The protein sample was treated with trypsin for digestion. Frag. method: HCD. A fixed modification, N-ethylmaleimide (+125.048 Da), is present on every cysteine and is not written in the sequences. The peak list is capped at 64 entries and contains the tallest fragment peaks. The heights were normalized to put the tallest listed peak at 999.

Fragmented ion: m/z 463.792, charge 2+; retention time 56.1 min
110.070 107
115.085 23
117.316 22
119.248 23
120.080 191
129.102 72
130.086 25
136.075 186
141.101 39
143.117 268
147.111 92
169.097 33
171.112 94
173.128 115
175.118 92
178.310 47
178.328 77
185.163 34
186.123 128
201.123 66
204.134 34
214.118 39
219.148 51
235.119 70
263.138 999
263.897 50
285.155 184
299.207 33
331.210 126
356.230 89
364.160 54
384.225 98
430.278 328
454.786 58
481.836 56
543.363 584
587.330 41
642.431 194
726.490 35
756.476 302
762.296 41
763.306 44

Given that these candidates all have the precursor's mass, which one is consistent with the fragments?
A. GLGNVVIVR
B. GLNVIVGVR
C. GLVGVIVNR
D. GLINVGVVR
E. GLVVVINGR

B
Matched b and y ions: 3 for A, 9 for B, 3 for C, 4 for D and 3 for E.

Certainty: 0.99
Peak annotations: 543.363: y5+, 430.278: y4+, 756.476: y7+, 143.117: a2+, 642.431: y6+, 285.155: b3+, 186.123: NV-CO internal, 331.210: y3+, 384.225: b4+, 171.112: b2+, 175.118: y1+, 356.230: a4+, 454.786: prec-H2O++, 214.118: NV internal